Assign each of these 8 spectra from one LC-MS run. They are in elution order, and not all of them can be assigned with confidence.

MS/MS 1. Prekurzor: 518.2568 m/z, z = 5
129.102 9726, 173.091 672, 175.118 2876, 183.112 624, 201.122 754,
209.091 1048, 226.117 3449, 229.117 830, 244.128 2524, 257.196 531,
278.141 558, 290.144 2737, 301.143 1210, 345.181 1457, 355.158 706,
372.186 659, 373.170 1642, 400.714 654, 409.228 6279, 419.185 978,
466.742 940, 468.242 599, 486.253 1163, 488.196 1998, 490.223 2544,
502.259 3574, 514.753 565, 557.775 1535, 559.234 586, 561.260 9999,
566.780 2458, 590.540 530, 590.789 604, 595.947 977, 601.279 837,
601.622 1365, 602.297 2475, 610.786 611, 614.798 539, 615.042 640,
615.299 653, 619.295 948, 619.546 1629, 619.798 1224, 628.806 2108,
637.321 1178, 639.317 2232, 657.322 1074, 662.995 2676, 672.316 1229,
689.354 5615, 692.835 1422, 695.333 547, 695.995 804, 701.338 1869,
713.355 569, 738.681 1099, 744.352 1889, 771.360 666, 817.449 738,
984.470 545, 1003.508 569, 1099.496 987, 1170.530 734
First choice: LDKEN[Deamidated]ALDRAEQAEADKKAAEDR (very high)
Mods: deamidation on N5 | Cleavages seen: 18 of 22 | Protein: Tropomyosin alpha-1 chain (TPM1, P09493) | Protein positions: 13-35 | Measured neutral mass: 2586.248 Da
Identified fragments:
- y5, 561.260
- y7++, 409.228
- y6, 689.354
- y9++, 502.259
- y1, 175.118
- y2, 290.144
- y18+++, 662.995
- y4, 490.223
- internal DK, 244.128
- y11++, 602.297
- y10++, 566.780
- y17+++, 639.317
- b11++, 628.806
- internal DKEN[Deamidated], 488.196
- y20+++, 744.352
- y19+++, 701.338
- internal DKE, 373.170
- y10-H2O++, 557.775
- y6++, 345.181
- b12++, 692.835
- y16+++, 601.622
- b6, 672.316
- b11-H2O++, 619.798
- b5++, 301.143
- b4, 486.253
- y12-H2O++, 657.322
- y3, 419.185
- y8++, 466.742
- b5, 601.279
- b2, 229.117
- a2, 201.122
- y7, 817.449
- internal DKE-H2O, 355.158
- y7-NH3++, 400.714
- b4-H2O, 468.242
- y9, 1003.508
- internal KK, 257.196

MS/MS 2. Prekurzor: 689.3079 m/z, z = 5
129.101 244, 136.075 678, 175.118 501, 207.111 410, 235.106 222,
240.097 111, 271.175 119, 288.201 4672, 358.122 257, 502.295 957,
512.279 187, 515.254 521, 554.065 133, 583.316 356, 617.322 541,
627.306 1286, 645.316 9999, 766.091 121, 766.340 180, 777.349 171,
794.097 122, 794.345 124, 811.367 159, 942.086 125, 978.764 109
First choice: YAEQQNEEEKNENSKSLEEEEKFDPNER (low)
Measured neutral mass: 3441.503 Da
Identified fragments:
- immonium Y, 136.075
- y4, 515.254
- y1, 175.118
- a2, 207.111
- b2, 235.106
- y6, 777.349
- y13++, 811.367

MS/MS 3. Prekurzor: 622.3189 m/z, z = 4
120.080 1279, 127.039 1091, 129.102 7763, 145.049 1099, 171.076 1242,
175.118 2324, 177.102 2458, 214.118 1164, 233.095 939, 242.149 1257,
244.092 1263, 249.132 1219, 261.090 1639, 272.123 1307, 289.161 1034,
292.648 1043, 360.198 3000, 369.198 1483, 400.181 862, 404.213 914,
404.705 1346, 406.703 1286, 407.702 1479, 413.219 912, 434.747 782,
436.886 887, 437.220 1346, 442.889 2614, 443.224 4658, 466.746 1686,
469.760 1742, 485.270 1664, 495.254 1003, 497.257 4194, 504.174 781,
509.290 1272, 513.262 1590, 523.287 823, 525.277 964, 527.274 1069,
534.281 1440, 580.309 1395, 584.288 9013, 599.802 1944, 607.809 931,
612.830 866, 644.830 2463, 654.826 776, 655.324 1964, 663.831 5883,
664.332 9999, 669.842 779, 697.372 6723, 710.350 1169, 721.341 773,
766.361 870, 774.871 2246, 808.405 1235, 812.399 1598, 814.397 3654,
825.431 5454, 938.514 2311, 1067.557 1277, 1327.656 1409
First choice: VKKKM[Oxidation]EGDLNEMEIQLSHANR (very high)
Mods: oxidation on M5 | Cleavages seen: 13 of 20 | Measured neutral mass: 2485.246 Da
Identified fragments:
- y5, 584.288
- y6, 697.372
- y7, 825.431
- y4, 497.257
- y3, 360.198
- b11++, 644.830
- y1, 175.118
- y8, 938.514
- b13++, 774.871
- y11-H2O++, 655.324
- y10++, 599.802
- y8++, 469.760
- b8++, 466.746
- internal EM, 261.090
- y9++, 534.281
- b10++, 580.309
- y7-NH3++, 404.705
- y9, 1067.557
- internal NE, 244.092
- internal IQ, 242.149
- y7-NH3, 808.405
- y4++, 249.132
- b12++, 710.350
- y5++, 292.648
- y2, 289.161
- y9-H2O++, 525.277
- internal EM-CO, 233.095
- y7-H2O++, 404.213
- y7++, 413.219
- b13-NH3++, 766.361
- internal GDLN, 400.181
- b9++, 523.287
- internal NEME, 504.174
- y12++, 721.341

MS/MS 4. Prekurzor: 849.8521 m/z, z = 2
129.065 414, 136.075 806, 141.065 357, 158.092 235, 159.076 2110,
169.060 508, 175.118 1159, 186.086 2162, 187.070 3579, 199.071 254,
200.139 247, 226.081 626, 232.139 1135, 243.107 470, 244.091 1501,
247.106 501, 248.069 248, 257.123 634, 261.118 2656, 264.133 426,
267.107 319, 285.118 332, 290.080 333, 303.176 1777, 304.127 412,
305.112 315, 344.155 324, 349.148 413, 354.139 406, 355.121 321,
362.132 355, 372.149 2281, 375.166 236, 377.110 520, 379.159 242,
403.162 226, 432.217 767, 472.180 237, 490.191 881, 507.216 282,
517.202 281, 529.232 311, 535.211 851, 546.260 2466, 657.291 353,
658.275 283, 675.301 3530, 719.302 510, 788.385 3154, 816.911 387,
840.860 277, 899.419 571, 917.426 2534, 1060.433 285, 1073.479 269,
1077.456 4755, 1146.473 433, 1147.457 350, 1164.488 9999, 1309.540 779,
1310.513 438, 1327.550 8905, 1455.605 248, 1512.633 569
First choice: DAGQYSC[Carbamidomethyl]EIENEAGR (very high)
Mods: carbamidomethylation on C7 | Cleavages seen: 13 of 14 | Protein: Titin (TTN, Q8WZ42) | Protein positions: 6979-6993 | Measured neutral mass: 1697.690 Da
Identified fragments:
- y10, 1164.488
- y11, 1327.550
- y9, 1077.456
- b2, 187.070
- y6, 675.301
- y7, 788.385
- y8, 917.426
- y5, 546.260
- b4, 372.149
- internal GQ, 186.086
- a2, 159.076
- y3, 303.176
- b3, 244.091
- y1, 175.118
- y2, 232.139
- internal SC[Carbamidomethyl]EI, 490.191
- b5, 535.211
- immonium Y, 136.075
- y11-H2O, 1309.540
- y4, 432.217
- internal AGQ, 257.123
- b3-H2O, 226.081
- y8-H2O, 899.419
- y13, 1512.633
- internal SC[Carbamidomethyl]E, 377.110
- y12-H2O++, 719.302
- b2-H2O, 169.060
- y11-NH3, 1310.513
- y10-H2O, 1146.473
- internal AG, 129.065
- internal GQY, 349.148
- b4-H2O, 354.139
- y6-H2O, 657.291
- y10-NH3, 1147.457
- internal C[Carbamidomethyl]E, 290.080
- a4, 344.155
- b4-NH3, 355.121
- y5-NH3, 529.232
- y9-NH3, 1060.433
- y6-NH3, 658.275
- a5, 507.216
- b5-H2O, 517.202
- internal SC[Carbamidomethyl], 248.069
- y12, 1455.605
- internal QYS, 379.159
- y1-NH3, 158.092
- internal C[Carbamidomethyl]EI, 403.162

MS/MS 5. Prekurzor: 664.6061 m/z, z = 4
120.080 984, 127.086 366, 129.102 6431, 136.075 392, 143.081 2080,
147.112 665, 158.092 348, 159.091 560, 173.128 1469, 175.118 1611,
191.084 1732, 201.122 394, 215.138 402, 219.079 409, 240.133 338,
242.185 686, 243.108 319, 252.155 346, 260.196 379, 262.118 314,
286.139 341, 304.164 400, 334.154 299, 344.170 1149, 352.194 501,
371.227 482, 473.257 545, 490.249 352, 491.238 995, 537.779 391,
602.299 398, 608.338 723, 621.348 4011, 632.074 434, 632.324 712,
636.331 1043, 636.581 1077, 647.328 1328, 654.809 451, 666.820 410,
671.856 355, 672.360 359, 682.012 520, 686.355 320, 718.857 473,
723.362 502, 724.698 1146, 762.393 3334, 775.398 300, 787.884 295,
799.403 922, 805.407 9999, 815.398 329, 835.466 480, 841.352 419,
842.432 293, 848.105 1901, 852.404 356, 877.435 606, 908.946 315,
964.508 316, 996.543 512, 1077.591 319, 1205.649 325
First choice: LKELQARIEELEEELEAERTAR (very high)
Mods: none | Cleavages seen: 16 of 21 | Protein: Myosin-7 (MYH7, P12883) | Protein positions: 1108-1129 | Measured neutral mass: 2654.395 Da
Identified fragments:
- y20+++, 805.407
- y19+++, 762.393
- y21+++, 848.105
- y1, 175.118
- y18+++, 724.698
- y21++++ M+1, 636.581
- y21++++, 636.331
- b2, 242.185
- y8++, 473.257
- y17+++, 682.012
- y12++, 723.362
- y6++, 352.194
- b3, 371.227
- y11++, 666.820
- y10++, 602.299
- y9++, 537.779
- y14++, 852.404
- y1-NH3, 158.092
- y4++, 252.155
- y7-NH3, 815.398
- y6-NH3, 686.355
- y15++, 908.946
- y13++, 787.884

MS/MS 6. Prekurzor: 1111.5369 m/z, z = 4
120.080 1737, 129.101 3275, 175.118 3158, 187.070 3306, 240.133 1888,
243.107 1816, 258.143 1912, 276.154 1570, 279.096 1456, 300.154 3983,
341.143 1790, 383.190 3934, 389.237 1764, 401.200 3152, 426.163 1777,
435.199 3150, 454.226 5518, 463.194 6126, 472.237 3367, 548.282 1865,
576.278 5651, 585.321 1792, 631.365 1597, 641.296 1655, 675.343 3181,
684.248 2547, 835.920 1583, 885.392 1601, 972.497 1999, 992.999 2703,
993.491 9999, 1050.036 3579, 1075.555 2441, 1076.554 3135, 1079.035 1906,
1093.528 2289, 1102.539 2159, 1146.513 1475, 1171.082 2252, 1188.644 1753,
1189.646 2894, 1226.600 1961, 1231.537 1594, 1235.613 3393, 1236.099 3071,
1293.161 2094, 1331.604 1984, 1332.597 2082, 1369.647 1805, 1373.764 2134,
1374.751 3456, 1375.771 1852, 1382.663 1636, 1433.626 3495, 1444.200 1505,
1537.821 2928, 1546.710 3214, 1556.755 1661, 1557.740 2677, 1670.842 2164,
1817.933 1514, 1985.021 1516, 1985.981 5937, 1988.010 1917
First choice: DALTAIEKPTGDEQSSGC[Carbamidomethyl]LEN[Deamidated]QLPAFLEELC[Carbamidomethyl]HEKEILEK (low) or DALTAIEKPTGDEQSSGC[Carbamidomethyl]LENQ[Deamidated]LPAFLEELC[Carbamidomethyl]HEKEILEK (very low)
Protein: Alpha-fetoprotein (AFP, P02771) | Protein positions: 69-107 | Measured neutral mass: 4442.118 Da
Identified fragments for the leading candidate:
- b5-H2O, 454.226
- b3, 300.154
- b4-H2O, 383.190
- y20++, 1235.613
- b5, 472.237
- b2, 187.070
- y1-H2O, 129.101
- b4, 401.200
- y16++, 992.999
- y19++, 1171.082
- y20-H2O++, 1226.600
- y2-H2O, 258.143
- b6, 585.321
- y3, 389.237
- immonium F, 120.080
- y5, 631.365
- y2, 276.154

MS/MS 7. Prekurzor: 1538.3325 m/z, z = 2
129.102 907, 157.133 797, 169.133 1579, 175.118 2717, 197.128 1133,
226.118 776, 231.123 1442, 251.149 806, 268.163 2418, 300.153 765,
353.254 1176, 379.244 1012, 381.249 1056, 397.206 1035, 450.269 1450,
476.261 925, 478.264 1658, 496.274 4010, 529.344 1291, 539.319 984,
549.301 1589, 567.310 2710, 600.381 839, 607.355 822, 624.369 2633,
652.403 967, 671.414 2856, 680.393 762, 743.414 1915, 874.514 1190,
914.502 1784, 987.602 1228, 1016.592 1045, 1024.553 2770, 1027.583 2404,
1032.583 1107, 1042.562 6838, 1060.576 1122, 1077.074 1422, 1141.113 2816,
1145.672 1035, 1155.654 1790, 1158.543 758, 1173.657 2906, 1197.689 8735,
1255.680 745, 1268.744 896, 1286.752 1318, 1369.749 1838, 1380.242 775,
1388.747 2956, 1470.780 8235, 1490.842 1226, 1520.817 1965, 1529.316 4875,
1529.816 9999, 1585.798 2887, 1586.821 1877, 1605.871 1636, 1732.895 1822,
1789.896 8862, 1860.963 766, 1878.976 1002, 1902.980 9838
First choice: EGLPVALDKHILGFDTGDAVLNEAAQILR (very high)
Mods: none | Cleavages seen: 21 of 28 | Protein: RNA transcription, translation and transport factor protein (RTRAF, Q9Y224) | Protein positions: 177-205 | Measured neutral mass: 3074.650 Da
Identified fragments:
- parent-NH3++, 1529.816
- y18, 1902.980
- y17, 1789.896
- y11, 1197.689
- y14, 1470.780
- b10-H2O, 1042.562
- parent-H2O++, 1529.316
- b5, 496.274
- y26++, 1388.747
- b11, 1173.657
- y15, 1585.798
- y6, 671.414
- y21++, 1141.113
- y1, 175.118
- b6, 567.310
- internal PVALDK, 624.369
- internal GLP, 268.163
- y9, 1027.583
- y13, 1369.749
- y16, 1732.895
- b11-H2O, 1155.654
- y8, 914.502
- b5-H2O, 478.264
- b15, 1605.871
- b6-H2O, 549.301
- internal PV-CO, 169.133
- y20++, 1077.074
- b12, 1286.752
- y4, 529.344
- b14, 1490.842
- internal PV, 197.128
- b10, 1060.576
- a10, 1032.583
- internal LPVA, 381.249
- b4, 397.206
- internal KHI, 379.244
- b18, 1878.976
- a6, 539.319
- a7, 652.403
- b12-H2O, 1268.744
- y5, 600.381
- internal HI, 251.149
- y26-NH3++, 1380.242
- b18-H2O, 1860.963
- b3, 300.153
- b7, 680.393

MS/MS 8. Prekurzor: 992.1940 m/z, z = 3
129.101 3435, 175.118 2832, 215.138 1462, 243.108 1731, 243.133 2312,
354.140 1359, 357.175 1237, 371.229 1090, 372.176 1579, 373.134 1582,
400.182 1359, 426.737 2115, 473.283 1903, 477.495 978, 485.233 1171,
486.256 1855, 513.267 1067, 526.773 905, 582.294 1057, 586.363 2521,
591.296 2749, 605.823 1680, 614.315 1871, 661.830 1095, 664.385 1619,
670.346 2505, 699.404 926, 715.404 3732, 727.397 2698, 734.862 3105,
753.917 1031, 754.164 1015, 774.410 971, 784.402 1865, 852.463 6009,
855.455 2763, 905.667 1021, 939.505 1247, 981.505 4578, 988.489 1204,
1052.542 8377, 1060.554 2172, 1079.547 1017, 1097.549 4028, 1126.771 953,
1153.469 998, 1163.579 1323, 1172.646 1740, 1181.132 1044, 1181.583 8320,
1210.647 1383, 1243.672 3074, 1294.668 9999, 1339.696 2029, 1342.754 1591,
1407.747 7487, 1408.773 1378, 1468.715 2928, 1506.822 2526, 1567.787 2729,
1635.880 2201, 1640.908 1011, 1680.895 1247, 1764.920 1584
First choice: KLEDQLQGGQLEEVILQ[Deamidated]AEHELNLAR (very high)
Mods: deamidation on Q17 | Cleavages seen: 19 of 25 | Protein: NADH dehydrogenase [ubiquinone] 1 alpha subcomplex subunit 5 (NDUFA5, Q16718) | Protein positions: 67-92 | Measured neutral mass: 2973.560 Da
Identified fragments:
- y11, 1294.668
- y9, 1052.542
- y10, 1181.583
- y12, 1407.747
- y7, 852.463
- y8, 981.505
- b10, 1097.549
- y6, 715.404
- b13++, 734.862
- b13, 1468.715
- y1, 175.118
- b7, 855.455
- y10++, 591.296
- b14, 1567.787
- b6, 727.397
- y13, 1506.822
- y5, 586.363
- b12++, 670.346
- internal LE, 243.133
- y14, 1635.880
- y19++, 1060.554
- y7++, 426.737
- b12, 1339.696
- y4, 473.283
- b5, 614.315
- b14++, 784.402
- b4, 486.256
- internal QGG, 243.108
- b11++, 605.823
- y15, 1764.920
- internal EDQ, 373.134
- internal LEE, 372.176
- internal LE-CO, 215.138
- b11, 1210.647
- y10-H2O, 1163.579
- y16++, 939.505
- b15, 1680.895
- internal DQL, 357.175
- internal DQLQ, 485.233
- b12-NH3++, 661.830
- b3, 371.229
- y10-H2O++, 582.294
- y21++, 1181.132
- y13++, 753.917
- b10-H2O, 1079.547
- a6, 699.404
- y9++, 526.773

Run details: Taxonomy: Homo sapiens. Experimental condition: clinical group: histologically normal; time: fetal; material: heart; extract: basic reversed-phase peptide fractionation; method: basic reversed-phase fractionation, LTQ Orbitrap Elite; fraction: 18. Digestion enzyme: trypsin. Fragmentation | HCD.